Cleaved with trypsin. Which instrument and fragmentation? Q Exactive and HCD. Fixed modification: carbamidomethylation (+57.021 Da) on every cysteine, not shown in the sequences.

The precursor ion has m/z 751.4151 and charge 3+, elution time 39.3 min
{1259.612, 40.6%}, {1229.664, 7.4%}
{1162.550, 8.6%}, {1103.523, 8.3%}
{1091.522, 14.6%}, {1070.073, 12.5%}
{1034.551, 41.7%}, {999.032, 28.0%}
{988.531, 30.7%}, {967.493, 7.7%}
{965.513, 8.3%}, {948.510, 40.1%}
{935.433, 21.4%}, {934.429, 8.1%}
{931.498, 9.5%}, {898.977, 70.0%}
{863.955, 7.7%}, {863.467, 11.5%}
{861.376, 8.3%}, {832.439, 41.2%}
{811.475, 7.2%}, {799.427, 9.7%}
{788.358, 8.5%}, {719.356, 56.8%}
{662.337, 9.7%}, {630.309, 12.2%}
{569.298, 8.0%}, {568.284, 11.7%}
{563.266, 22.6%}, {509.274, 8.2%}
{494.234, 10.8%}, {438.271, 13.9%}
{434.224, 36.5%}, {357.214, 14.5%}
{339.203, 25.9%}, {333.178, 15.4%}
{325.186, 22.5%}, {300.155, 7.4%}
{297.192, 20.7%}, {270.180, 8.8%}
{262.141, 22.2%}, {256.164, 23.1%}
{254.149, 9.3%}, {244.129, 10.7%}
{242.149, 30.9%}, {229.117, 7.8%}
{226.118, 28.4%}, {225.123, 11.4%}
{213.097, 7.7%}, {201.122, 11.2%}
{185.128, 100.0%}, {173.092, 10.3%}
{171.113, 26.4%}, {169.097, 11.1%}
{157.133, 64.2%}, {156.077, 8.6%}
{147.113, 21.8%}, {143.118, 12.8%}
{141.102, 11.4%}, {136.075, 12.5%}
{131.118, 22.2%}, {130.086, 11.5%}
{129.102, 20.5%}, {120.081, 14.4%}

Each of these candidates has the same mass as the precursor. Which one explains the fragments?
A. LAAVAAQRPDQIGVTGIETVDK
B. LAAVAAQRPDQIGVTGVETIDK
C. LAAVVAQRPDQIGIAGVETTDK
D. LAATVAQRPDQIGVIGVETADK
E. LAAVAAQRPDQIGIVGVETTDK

Choice D, LAATVAQRPDQIGVIGVETADK.

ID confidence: 99%
Peak assignments: 129.102: y1-H2O, 130.086: y1-NH3, 143.118: VA-CO internal, 147.113: y1, 157.133: a2, 171.113: VA internal, 173.092: AT internal, 185.128: b2, 201.122: TV internal, 229.117: VE internal, 242.149: QI internal, 244.129: y2-H2O, 256.164: b3, 262.141: y2, 270.180: IGV internal, 333.178: y3, 339.203: b4-H2O, 357.214: b4, 434.224: y4, 438.271: b5-H2O, 563.266: y5, 662.337: y6, 719.356: y7, 799.427: y15++, 811.475: b8, 832.439: y8, 863.467: y16++, 898.977: y17++, 931.498: y9, 948.510: y18++, 988.531: y10, 999.032: y19++, 1034.551: y20++, 1070.073: y21++, 1229.664: y12